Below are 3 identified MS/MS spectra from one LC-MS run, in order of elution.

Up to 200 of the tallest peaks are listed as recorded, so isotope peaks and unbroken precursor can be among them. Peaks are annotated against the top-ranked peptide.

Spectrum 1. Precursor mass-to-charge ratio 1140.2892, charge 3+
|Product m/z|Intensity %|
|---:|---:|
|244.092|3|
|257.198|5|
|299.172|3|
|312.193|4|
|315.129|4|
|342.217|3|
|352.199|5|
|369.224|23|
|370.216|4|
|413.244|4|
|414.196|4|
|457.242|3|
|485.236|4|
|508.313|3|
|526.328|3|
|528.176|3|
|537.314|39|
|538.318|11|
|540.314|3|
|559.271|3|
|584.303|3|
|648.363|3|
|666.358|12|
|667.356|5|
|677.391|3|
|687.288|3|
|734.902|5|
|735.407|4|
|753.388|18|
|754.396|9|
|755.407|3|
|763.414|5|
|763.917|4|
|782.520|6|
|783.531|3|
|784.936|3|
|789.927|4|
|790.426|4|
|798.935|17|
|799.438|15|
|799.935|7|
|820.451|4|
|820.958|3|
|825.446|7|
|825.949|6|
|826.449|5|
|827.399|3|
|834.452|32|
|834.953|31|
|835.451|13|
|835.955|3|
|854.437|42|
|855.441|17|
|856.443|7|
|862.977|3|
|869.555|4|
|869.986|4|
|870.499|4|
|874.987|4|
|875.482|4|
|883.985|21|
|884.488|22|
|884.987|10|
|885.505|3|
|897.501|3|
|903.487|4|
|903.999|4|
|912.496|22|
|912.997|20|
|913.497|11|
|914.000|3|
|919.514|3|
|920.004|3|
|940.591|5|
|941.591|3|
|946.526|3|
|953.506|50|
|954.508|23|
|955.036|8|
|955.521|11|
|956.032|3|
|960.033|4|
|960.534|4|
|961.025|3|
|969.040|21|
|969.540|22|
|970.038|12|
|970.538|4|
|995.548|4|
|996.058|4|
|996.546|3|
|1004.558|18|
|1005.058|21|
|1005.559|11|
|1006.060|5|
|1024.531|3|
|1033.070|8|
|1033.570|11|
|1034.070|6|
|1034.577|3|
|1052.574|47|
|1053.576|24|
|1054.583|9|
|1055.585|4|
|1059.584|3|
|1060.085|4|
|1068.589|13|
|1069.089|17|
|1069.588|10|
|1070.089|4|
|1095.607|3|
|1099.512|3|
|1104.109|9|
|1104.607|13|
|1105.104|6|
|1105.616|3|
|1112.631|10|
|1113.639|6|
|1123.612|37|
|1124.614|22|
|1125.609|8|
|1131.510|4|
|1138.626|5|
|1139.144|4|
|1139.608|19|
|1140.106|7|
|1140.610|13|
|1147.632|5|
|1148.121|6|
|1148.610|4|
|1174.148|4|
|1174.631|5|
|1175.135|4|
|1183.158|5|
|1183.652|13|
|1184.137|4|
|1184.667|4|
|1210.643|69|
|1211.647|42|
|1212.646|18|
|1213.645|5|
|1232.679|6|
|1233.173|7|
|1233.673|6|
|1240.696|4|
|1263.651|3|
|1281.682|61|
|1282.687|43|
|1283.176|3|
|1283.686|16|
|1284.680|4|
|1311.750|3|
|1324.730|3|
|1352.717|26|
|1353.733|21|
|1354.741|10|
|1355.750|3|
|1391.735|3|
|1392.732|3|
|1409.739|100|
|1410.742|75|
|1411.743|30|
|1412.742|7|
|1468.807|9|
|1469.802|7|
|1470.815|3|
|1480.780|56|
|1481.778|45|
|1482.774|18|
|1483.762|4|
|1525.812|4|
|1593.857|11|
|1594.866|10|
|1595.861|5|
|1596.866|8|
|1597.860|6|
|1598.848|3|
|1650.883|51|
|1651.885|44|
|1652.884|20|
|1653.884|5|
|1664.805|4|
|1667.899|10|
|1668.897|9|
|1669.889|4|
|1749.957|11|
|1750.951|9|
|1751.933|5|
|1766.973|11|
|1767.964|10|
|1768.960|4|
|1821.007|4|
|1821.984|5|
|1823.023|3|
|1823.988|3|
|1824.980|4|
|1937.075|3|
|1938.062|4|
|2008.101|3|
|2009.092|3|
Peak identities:
- y3 +PPR, 369.224
- y5 +PA, 537.314
- y6 +E, 666.358
- y7 +S, 753.388
- y8 +T, 854.437
- y9 +V, 953.506
- y10 +V, 1052.574
- y11 +A, 1123.612
- y12 +S, 1210.643
- y13 +A, 1281.682
- y14 +A, 1352.717
- y15 +G, 1409.739
- y16 +A, 1480.780
- y17 +L, 1593.857
- y18 +G, 1650.883
- y19 +V, 1749.957
- y21^2 +AA, 946.526
- b2 +KK, 257.198
- b7, 782.520
- b8 +S, 869.555
- b9 +A, 940.591
- b11 +GD, 1112.631
- b13 +AG, 1240.696
- b14^2 +L, 677.391
- b15 +D, 1468.807
- b15^2, 734.902
- b16 +G, 1525.812
- b16^2, 763.414
- b17 +A, 1596.866
- b17^2, 798.935
- b18 +A, 1667.899
- b18^2, 834.452
- b19 +V, 1766.973
- b19^2, 883.985
- b20 +G, 1823.988
- b20^2, 912.496
- b21 +L, 1937.075
- b21^2, 969.040
- b22 +A, 2008.101
- b22^2, 1004.558
- b23^2 +G, 1033.070
- b24^2 +A, 1068.589
- b25^2 +A, 1104.109
- b26^2 +S, 1147.632
- b28^2 +AV, 1232.679
- y3-NH3, 352.199
- y15-H2O, 1391.735
- b11-NH3, 1095.607
- b17-H2O^2, 789.927
- b18-H2O^2, 825.446
- b19-H2O^2, 874.987
- b20-H2O^2, 903.487
- b21-H2O^2, 960.033
- b22-H2O^2, 995.548
- b24-H2O^2, 1059.584
- b26-H2O^2, 1138.626
- b27-NH3^2, 1174.631
- internal AGD, 244.092
- internal GAAV, 299.172
- internal PLT, 312.193
- internal AGDA, 315.129
- internal PLTTL, 526.328
- y5 isotope, 538.318
- y6 isotope, 667.356
- b15^2 isotope, 735.407
- y7 isotope, 754.396
- b16^2 isotope, 763.917
- b17-H2O^2 isotope, 790.426
- b17^2 isotope, 799.438
- b17^2 2nd isotope, 799.935
- b18-H2O^2 isotope, 825.949
- b18-H2O^2 2nd isotope, 826.449
- b18^2 isotope, 834.953
- b18^2 2nd isotope, 835.451
- b18^2 3rd isotope, 835.955
- y8 isotope, 855.441
- y8 2nd isotope, 856.443
- b19-H2O^2 isotope, 875.482
- b19^2 isotope, 884.488
- b19^2 2nd isotope, 884.987
- b20^2 isotope, 912.997
- b20^2 2nd isotope, 913.497
- b20^2 3rd isotope, 914.000
- b9 isotope, 941.591
- y9 isotope, 954.508
- b21-H2O^2 isotope, 960.534
- b21^2 isotope, 969.540
- b21^2 2nd isotope, 970.038
- b21^2 3rd isotope, 970.538
- b22-H2O^2 isotope, 996.058
- b22^2 isotope, 1005.058
- b22^2 2nd isotope, 1005.559
- b22^2 3rd isotope, 1006.060
- b23^2 isotope, 1033.570
- b23^2 2nd isotope, 1034.070
- b23^2 3rd isotope, 1034.577
- y10 isotope, 1053.576
- y10 2nd isotope, 1054.583
- y10 3rd isotope, 1055.585
- b24-H2O^2 isotope, 1060.085
- b24^2 isotope, 1069.089
- b24^2 2nd isotope, 1069.588
- b24^2 3rd isotope, 1070.089
- b25^2 isotope, 1104.607
- b25^2 2nd isotope, 1105.104
- b11 isotope, 1113.639
- y11 isotope, 1124.614
- y11 2nd isotope, 1125.609
- b27-NH3^2 isotope, 1175.135
- y12 isotope, 1211.647
- y12 2nd isotope, 1212.646
- y12 3rd isotope, 1213.645
- b28^2 isotope, 1233.173
- b28^2 2nd isotope, 1233.673
- y13 isotope, 1282.687
- y13 2nd isotope, 1283.686
- y13 3rd isotope, 1284.680
- y15-H2O isotope, 1392.732
- y15 isotope, 1410.742
- y15 2nd isotope, 1411.743
- y15 3rd isotope, 1412.742
- b15 isotope, 1469.802
- b15 2nd isotope, 1470.815
- y16 isotope, 1481.778
- y16 2nd isotope, 1482.774
- y17 isotope, 1594.866
- y17 2nd isotope, 1595.861
- b17 isotope, 1597.860
- y18 isotope, 1651.885
- y18 2nd isotope, 1652.884
- y18 3rd isotope, 1653.884
- b18 isotope, 1668.897
- b18 2nd isotope, 1669.889
- y19 isotope, 1750.951
- b19 isotope, 1767.964
- b19 2nd isotope, 1768.960
- b20 isotope, 1824.980
- b21 isotope, 1938.062
- b22 isotope, 2009.092
Proposed peptides: {"KKPLTTLSAGDAGLDGAAVGLAGAASAVVTSEPAPPR as its M+2 isotope": 0.99}
Modifications: none | Elemental formula: C148H250N42O50 | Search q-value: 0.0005 | Neutral mass: 3417.846 Da (M+2 peak)

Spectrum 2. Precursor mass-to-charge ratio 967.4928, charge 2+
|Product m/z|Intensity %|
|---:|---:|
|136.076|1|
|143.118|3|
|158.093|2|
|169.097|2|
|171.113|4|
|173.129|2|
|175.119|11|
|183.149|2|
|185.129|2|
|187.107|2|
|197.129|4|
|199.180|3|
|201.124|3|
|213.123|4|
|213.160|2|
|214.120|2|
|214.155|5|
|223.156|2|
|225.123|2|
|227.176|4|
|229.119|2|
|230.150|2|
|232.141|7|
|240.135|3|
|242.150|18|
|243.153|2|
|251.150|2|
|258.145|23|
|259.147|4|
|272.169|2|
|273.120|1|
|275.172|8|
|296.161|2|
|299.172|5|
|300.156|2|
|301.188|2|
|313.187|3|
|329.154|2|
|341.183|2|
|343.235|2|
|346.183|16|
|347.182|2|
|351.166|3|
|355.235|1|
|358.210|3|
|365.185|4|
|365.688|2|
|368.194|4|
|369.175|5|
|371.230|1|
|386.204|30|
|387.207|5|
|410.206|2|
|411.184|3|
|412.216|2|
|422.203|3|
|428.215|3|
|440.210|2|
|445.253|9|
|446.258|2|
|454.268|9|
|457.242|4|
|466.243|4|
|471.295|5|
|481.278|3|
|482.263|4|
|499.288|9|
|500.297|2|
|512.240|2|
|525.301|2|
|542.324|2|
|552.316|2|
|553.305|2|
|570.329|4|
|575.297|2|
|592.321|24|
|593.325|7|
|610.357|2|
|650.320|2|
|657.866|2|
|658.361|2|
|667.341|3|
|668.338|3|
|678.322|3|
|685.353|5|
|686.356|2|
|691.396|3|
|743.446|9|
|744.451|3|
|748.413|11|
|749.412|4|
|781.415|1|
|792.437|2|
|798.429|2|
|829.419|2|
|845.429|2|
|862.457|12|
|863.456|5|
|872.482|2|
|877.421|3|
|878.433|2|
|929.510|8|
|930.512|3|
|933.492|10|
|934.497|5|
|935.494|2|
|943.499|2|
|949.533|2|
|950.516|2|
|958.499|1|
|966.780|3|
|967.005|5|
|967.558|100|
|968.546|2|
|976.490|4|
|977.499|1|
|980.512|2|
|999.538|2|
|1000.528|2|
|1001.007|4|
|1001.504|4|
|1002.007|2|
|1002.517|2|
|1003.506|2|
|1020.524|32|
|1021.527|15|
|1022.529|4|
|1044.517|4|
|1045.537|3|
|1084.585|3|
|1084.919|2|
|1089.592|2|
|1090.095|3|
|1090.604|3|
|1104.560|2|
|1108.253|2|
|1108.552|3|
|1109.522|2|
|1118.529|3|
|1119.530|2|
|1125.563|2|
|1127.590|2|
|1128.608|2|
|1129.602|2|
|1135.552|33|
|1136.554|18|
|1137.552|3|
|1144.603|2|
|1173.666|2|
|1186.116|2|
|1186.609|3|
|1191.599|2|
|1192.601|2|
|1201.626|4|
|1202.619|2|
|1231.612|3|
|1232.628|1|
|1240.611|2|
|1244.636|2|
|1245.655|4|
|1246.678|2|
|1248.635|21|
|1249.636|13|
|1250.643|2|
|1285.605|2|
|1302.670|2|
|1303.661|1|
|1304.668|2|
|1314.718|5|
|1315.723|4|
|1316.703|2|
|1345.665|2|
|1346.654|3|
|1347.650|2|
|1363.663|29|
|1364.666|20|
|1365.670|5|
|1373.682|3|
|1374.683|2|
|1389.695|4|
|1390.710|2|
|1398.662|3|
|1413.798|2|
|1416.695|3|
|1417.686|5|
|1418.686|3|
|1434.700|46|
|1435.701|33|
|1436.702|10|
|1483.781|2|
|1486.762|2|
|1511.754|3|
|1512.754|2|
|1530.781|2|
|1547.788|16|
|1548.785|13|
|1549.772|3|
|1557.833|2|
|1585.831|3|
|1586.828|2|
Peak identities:
- y1 +R, 175.119
- y2 +G, 232.141
- y3 +N, 346.183
- y4 +V, 445.253
- y5 +F, 592.321
- y6 +V, 691.396
- y7 +G, 748.413
- y8 +N, 862.457
- y9 +A, 933.492
- y10 +S, 1020.524
- y11 +D, 1135.552
- y12 +L, 1248.635
- y13 +D, 1363.663
- y14 +A, 1434.700
- y15 +I, 1547.788
- b3 +SGL, 258.145
- b4 +Q, 386.204
- b5 +I, 499.288
- b6 +A, 570.329
- b7 +D, 685.353
- y1-NH3, 158.093
- y3-NH3, 329.154
- y5-NH3, 575.297
- y8-NH3, 845.429
- y10-NH3, 1003.506
- y11-NH3, 1118.529
- y12-NH3, 1231.612
- y13-H2O, 1345.665
- y14-H2O, 1416.695
- y14-NH3, 1417.686
- y16-H2O^2, 829.419
- b3-H2O, 240.135
- b4-H2O, 368.194
- b4-NH3, 369.175
- b5-H2O, 481.278
- b5-NH3, 482.263
- b6-H2O, 552.316
- b6-NH3, 553.305
- b7-H2O, 667.341
- b8-NH3, 781.415
- a3, 230.150
- a4, 358.210
- a5, 471.295
- internal GL-CO, 143.118
- internal GL, 171.113
- internal IA, 185.129
- internal DL-CO, 201.124
- internal VN, 214.120
- internal LQ-CO, 214.155
- internal DL, 229.119
- internal LQ, 242.150
- internal SAN, 273.120
- internal GLQ, 299.172
- internal IAD, 300.156
- internal QIA, 313.187
- internal LQI, 355.235
- internal QIAD, 428.215
- internal LQ isotope, 243.153
- b3 isotope, 259.147
- b4 isotope, 387.207
- y4 isotope, 446.258
- y5 isotope, 593.325
- b7-H2O isotope, 668.338
- b7 isotope, 686.356
- y7 isotope, 749.412
- y8 isotope, 863.456
- y9 isotope, 934.497
- y9 2nd isotope, 935.494
- y10 isotope, 1021.527
- y10 2nd isotope, 1022.529
- y11-NH3 isotope, 1119.530
- y11 isotope, 1136.554
- y11 2nd isotope, 1137.552
- y12 isotope, 1249.636
- y12 2nd isotope, 1250.643
- y13 isotope, 1364.666
- y13 2nd isotope, 1365.670
- y14-NH3 isotope, 1418.686
- y14 isotope, 1435.701
- y14 2nd isotope, 1436.702
- y15 isotope, 1548.785
Proposed peptides: {"SGLQIADLDSANGVFVNGR as its M+1 isotope": 0.99}
Modifications: none | Elemental formula: C82H133N25O29 | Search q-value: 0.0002 | Neutral mass: 1932.971 Da (M+1 peak)

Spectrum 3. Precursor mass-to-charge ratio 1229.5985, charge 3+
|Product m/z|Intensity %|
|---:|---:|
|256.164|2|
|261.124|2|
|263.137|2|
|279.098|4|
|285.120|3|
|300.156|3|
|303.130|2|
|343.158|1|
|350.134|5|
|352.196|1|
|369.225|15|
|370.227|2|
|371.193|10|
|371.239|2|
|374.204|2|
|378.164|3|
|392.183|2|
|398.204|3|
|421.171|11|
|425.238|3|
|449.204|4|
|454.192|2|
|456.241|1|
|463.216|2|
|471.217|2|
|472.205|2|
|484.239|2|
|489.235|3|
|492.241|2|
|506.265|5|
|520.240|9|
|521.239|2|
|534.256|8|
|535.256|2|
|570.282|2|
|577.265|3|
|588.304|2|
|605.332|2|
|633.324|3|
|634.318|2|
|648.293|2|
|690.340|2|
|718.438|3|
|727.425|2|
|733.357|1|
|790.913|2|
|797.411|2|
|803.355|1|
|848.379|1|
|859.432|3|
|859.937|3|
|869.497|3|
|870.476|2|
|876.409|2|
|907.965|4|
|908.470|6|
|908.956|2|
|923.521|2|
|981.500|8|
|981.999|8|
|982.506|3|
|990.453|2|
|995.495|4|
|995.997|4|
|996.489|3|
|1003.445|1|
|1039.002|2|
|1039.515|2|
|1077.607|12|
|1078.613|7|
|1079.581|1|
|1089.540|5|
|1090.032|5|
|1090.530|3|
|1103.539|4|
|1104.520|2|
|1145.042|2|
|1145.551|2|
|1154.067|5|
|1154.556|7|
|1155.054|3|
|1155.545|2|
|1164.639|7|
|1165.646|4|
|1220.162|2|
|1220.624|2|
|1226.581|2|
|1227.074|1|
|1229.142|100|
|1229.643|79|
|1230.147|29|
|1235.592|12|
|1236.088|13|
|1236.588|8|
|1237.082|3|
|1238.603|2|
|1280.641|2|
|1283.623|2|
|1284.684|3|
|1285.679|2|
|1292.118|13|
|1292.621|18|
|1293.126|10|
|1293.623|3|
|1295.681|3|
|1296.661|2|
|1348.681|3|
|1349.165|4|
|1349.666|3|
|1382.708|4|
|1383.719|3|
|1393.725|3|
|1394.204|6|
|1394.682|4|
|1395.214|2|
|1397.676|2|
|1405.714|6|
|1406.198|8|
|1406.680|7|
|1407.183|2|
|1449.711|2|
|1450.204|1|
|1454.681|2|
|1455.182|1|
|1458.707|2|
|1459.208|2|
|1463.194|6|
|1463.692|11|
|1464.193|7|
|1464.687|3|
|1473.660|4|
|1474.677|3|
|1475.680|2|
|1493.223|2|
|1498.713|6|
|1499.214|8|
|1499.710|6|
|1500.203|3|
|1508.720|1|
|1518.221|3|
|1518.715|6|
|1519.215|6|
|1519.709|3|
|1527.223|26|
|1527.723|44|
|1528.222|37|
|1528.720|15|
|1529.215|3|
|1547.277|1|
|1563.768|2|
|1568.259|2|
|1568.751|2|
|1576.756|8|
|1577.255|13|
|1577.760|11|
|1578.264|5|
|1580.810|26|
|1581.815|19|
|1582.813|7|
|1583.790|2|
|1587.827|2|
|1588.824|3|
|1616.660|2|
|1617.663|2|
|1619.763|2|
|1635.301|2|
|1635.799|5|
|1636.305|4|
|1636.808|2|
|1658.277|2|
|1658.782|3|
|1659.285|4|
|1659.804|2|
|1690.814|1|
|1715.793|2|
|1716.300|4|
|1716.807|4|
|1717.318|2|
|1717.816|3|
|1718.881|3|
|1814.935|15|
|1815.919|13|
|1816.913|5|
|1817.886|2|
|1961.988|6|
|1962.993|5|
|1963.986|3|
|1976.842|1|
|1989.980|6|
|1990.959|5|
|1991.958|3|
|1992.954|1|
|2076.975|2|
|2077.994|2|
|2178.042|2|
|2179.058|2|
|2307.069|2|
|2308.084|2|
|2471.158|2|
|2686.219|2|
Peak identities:
- y3 +PPR, 369.225
- y9, 923.521
- y11 +PG, 1077.607
- y12 +S, 1164.639
- y13 +M, 1295.681
- y14 +S, 1382.708
- y16 +PT, 1580.810
- y16^2, 790.913
- y17^2 +H, 859.432
- y18 +P, 1814.935
- y18^2, 907.965
- y19 +F, 1961.988
- y19^2, 981.500
- y20^2 +D, 1039.002
- y21 +T, 2178.042
- y21^2, 1089.540
- y22 +E, 2307.069
- y22^2, 1154.067
- y23^2 +Y, 1235.592
- y24^2 +L, 1292.118
- y25^2 +I, 1348.681
- y26^2 +N, 1405.714
- y27^2 +D, 1463.194
- y28^2 +A, 1498.713
- y29^2 +G, 1527.223
- y30^2 +V, 1576.756
- y31^2 +Y, 1658.277
- y32^2 +D, 1715.793
- b3 +AAI, 256.164
- b4 +D, 371.193
- b5 +Y, 534.256
- b6 +V, 633.324
- b7 +G, 690.340
- b9 +AD, 876.409
- b10 +N, 990.453
- b11 +I, 1103.539
- b14 +LYE, 1508.720
- y3-NH3, 352.196
- y16-NH3, 1563.768
- y22-H2O^2, 1145.042
- y23-H2O^2, 1226.581
- y24-NH3^2, 1283.623
- y27-NH3^2, 1454.681
- y29-H2O^2, 1518.221
- y29-NH3^2, 1518.715
- y30-NH3^2, 1568.259
- a6, 605.332
- internal YV, 263.137
- internal DY, 279.098
- internal AID, 300.156
- internal DYV, 378.164
- internal IDY, 392.183
- internal AIDY, 463.216
- y3 isotope, 370.227
- b5 isotope, 535.256
- y17^2 isotope, 859.937
- y18^2 isotope, 908.470
- y19^2 isotope, 981.999
- y19^2 2nd isotope, 982.506
- y11 isotope, 1078.613
- y22-H2O^2 isotope, 1145.551
- y12 isotope, 1165.646
- y23-H2O^2 isotope, 1227.074
- y23^2 isotope, 1236.088
- y23^2 2nd isotope, 1236.588
- y23^2 3rd isotope, 1237.082
- y24^2 isotope, 1292.621
- y24^2 2nd isotope, 1293.126
- y24^2 3rd isotope, 1293.623
- y14 isotope, 1383.719
- y27-NH3^2 isotope, 1455.182
- y27^2 isotope, 1463.692
- y27^2 2nd isotope, 1464.193
- y27^2 3rd isotope, 1464.687
- y28^2 isotope, 1499.214
- y28^2 2nd isotope, 1499.710
- y28^2 3rd isotope, 1500.203
- y29-NH3^2 isotope, 1519.215
- y29-NH3^2 2nd isotope, 1519.709
- y29^2 isotope, 1527.723
- y29^2 2nd isotope, 1528.222
- y29^2 3rd isotope, 1528.720
- y30-NH3^2 isotope, 1568.751
- y30^2 isotope, 1577.255
- y30^2 2nd isotope, 1577.760
- y30^2 3rd isotope, 1578.264
- y16 isotope, 1581.815
- y16 2nd isotope, 1582.813
- y31^2 isotope, 1658.782
- y31^2 2nd isotope, 1659.285
- y32^2 isotope, 1716.300
- y32^2 2nd isotope, 1716.807
- y32^2 3rd isotope, 1717.318
- y19 isotope, 1962.993
- y19 2nd isotope, 1963.986
- y21 isotope, 2179.058
- y22 isotope, 2308.084
Proposed peptides: {"AAIDYVGADNILYETDFPHPTSMSPGPVSSALPPR as its M+1 isotope": 0.99}
Modifications: none | Elemental formula: C165H249N41O53S | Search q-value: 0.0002 | Neutral mass: 3685.774 Da (M+1 peak)

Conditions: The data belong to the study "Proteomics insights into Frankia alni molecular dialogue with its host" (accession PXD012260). This one is from Frankia alni ACN14a. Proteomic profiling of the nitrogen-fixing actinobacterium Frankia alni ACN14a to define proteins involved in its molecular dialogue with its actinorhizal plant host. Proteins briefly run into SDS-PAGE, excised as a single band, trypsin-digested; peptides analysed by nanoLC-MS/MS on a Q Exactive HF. The sample: strain: ACN14a. Proteins were digested with trypsin.